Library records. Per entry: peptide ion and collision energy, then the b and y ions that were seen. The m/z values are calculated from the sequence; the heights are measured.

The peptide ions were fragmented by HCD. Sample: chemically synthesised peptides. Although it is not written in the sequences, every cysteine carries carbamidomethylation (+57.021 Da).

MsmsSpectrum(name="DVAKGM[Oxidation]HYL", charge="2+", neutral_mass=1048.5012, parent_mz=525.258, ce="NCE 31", peak_list={132.102: (15, "y1"), 215.103: (90, "b2"), 286.140: (15, "b3"), 295.165: (66, "y2"), 378.179: (83, "b7++"), 382.692: (27, "y6++"), 418.210: (43, "y7++"), 432.224: (25, "y3"), 459.711: (30, "b8++"), 467.744: (12, "y8++"), 618.292: (18, "b6"), 636.281: (51, "y5"), 755.350: (100, "b7"), 764.376: (29, "y6"), 835.413: (70, "y7")})

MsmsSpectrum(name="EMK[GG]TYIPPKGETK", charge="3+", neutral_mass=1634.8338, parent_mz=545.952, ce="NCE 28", peak_list={147.113: (6, "y1"), 248.160: (21, "y2"), 261.090: (3, "b2"), 330.190: (3, "y6++"), 378.716: (100, "y7++"), 434.225: (3, "y4"), 435.258: (2, "y8++"), 489.242: (2, "b7++"), 503.228: (4, "b3"), 537.768: (6, "b8++"), 562.320: (3, "y5"), 567.314: (11, "y10++"), 659.372: (32, "y6"), 688.383: (13, "y11++"), 694.848: (2, "b11++"), 745.371: (3, "b12++"), 753.903: (4, "y12++"), 756.425: (90, "y7"), 767.339: (5, "b5"), 869.509: (4, "y8"), 880.423: (7, "b6")})

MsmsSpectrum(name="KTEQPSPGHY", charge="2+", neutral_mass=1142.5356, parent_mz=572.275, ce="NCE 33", peak_list={182.081: (3, "y1"), 230.150: (10, "b2"), 319.140: (38, "y2"), 329.153: (2, "y6++"), 336.172: (2, "b6++"), 359.193: (7, "b3"), 376.162: (10, "y3"), 473.214: (100, "y4"), 481.738: (35, "b9++"), 487.251: (13, "b4"), 560.246: (18, "y5"), 584.304: (3, "b5"), 657.299: (83, "y6"), 671.336: (17, "b6"), 785.358: (2, "y7"), 825.410: (53, "b8"), 914.400: (20, "y8"), 962.469: (5, "b9"), 1015.448: (33, "y9")})

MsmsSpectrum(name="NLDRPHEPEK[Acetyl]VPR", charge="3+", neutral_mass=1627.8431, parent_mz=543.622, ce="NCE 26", peak_list={186.124: (3, "y3++"), 228.134: (12, "b2"), 272.172: (10, "y2"), 343.161: (2, "b3"), 367.191: (17, "b6++"), 371.240: (5, "y3"), 384.224: (85, "y6++"), 431.712: (78, "b7++"), 448.745: (1, "y7++"), 480.238: (3, "b8++"), 499.262: (5, "b4"), 517.275: (3, "y8++"), 541.346: (10, "y4"), 544.760: (6, "b9++"), 565.801: (4, "y9++"), 596.315: (1, "b5"), 629.812: (6, "b10++"), 643.852: (13, "y10++"), 670.388: (6, "y5"), 679.347: (4, "b11++"), 701.365: (100, "y11++"), 733.374: (19, "b6"), 757.907: (17, "y12++"), 767.441: (75, "y6"), 862.417: (31, "b7"), 896.484: (6, "y7")})

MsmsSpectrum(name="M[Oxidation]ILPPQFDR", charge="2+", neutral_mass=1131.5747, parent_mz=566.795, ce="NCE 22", peak_list={175.119: (1, "y1"), 261.127: (40, "b2"), 374.211: (66, "b3"), 380.193: (17, "y6++"), 436.735: (6, "y7++"), 662.326: (4, "y5"), 759.378: (100, "y6"), 872.462: (25, "y7")})

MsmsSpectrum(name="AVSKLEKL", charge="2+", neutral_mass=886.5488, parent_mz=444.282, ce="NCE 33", peak_list={132.102: (11, "y1"), 171.113: (26, "b2"), 258.145: (11, "b3"), 260.197: (43, "y2"), 315.713: (8, "y5++"), 359.229: (17, "y6++"), 386.240: (2, "b4"), 389.239: (21, "y3"), 408.763: (9, "y7++"), 499.324: (12, "b5"), 502.324: (23, "y4"), 628.366: (7, "b6"), 630.419: (100, "y5"), 717.451: (50, "y6"), 756.461: (3, "b7")})

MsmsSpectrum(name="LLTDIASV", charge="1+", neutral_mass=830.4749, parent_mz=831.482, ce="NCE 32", peak_list={205.118: (8, "y2"), 227.175: (56, "b2"), 276.155: (5, "y3"), 328.223: (12, "b3"), 389.239: (2, "y4"), 443.250: (100, "b4"), 556.334: (15, "b5"), 627.371: (9, "b6"), 714.403: (3, "b7")})

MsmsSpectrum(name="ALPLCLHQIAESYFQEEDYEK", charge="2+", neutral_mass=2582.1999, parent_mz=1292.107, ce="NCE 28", peak_list={147.113: (1, "y1"), 282.181: (2, "b3"), 439.219: (13, "y3"), 554.246: (10, "y4"), 555.296: (4, "b5"), 668.380: (6, "b6"), 683.288: (10, "y5"), 805.439: (13, "b7"), 812.331: (10, "y6"), 933.497: (21, "b8"), 958.421: (9, "y15++"), 1046.582: (17, "b9"), 1087.458: (9, "y8"), 1094.978: (12, "y17++"), 1117.619: (11, "b10"), 1200.047: (100, "y19++"), 1246.661: (13, "b11"), 1250.521: (7, "y9"), 1256.589: (2, "y20++"), 1333.693: (4, "b12"), 1337.553: (12, "y10"), 1466.596: (9, "y11"), 1496.757: (2, "b13"), 1537.633: (22, "y12"), 1643.825: (4, "b14"), 1650.717: (11, "y13"), 1778.776: (10, "y14"), 1915.834: (6, "y15")})

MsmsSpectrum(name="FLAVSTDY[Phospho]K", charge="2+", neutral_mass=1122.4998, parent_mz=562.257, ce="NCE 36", peak_list={147.113: (15, "y1"), 261.160: (91, "b2"), 332.197: (33, "b3"), 390.142: (100, "y2"), 505.169: (39, "y3"), 606.217: (37, "y4"), 693.249: (89, "y5"), 792.318: (31, "y6"), 863.355: (65, "y7"), 976.439: (7, "y8")})

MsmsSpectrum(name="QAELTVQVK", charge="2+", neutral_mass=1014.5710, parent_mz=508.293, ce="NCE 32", peak_list={147.113: (35, "y1"), 200.103: (20, "b2"), 246.181: (40, "y2"), 287.682: (4, "y5++"), 329.146: (11, "b3"), 344.224: (3, "y6++"), 374.240: (36, "y3"), 473.308: (49, "y4"), 574.356: (100, "y5"), 642.346: (2, "b6"), 687.440: (37, "y6"), 816.483: (32, "y7"), 887.520: (10, "y8")})

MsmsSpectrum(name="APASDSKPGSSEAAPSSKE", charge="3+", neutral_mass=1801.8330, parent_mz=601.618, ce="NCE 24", peak_list={148.060: (6, "y1"), 169.097: (41, "b2"), 240.134: (21, "b3"), 274.140: (9, "y5++"), 276.155: (3, "y2"), 327.166: (6, "b4"), 442.193: (9, "b5"), 547.272: (41, "y5"), 557.754: (15, "b12++"), 573.767: (12, "y12++"), 593.273: (21, "b13++"), 618.309: (12, "y6"), 628.791: (32, "b14++"), 657.320: (6, "b7"), 681.331: (21, "y14++"), 689.346: (9, "y7"), 720.834: (3, "b16++"), 738.844: (21, "y15++"), 764.350: (6, "b17++"), 782.360: (53, "y16++"), 817.879: (100, "y17++"), 818.389: (62, "y8"), 828.397: (3, "b18++"), 866.405: (9, "y18++"), 1146.527: (6, "y12")})

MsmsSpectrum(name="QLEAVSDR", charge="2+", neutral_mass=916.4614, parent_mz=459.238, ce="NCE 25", peak_list={175.119: (16, "y1"), 238.627: (2, "y4++"), 242.150: (18, "b2"), 274.145: (17, "y5++"), 290.146: (8, "y2"), 338.667: (4, "y6++"), 371.193: (6, "b3"), 377.178: (100, "y3"), 442.230: (4, "b4"), 476.246: (57, "y4"), 547.283: (61, "y5"), 628.330: (2, "b6"), 676.326: (74, "y6"), 789.410: (5, "y7")})

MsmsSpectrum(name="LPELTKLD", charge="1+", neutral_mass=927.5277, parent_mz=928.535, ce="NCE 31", peak_list={211.144: (17, "b2"), 340.187: (100, "b3"), 375.224: (38, "y3"), 453.271: (41, "b4"), 476.271: (37, "y4"), 554.318: (45, "b5"), 589.356: (17, "y5"), 682.413: (96, "b6"), 718.398: (9, "y6"), 795.497: (70, "b7"), 815.451: (23, "y7")})

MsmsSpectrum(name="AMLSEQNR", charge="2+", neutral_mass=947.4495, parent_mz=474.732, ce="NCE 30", peak_list={175.119: (6, "y1"), 203.085: (32, "b2"), 289.162: (3, "y2"), 316.169: (3, "b3"), 373.693: (5, "y6++"), 403.201: (1, "b4"), 417.220: (12, "y3"), 546.263: (20, "y4"), 633.295: (100, "y5"), 746.379: (88, "y6"), 877.420: (3, "y7")})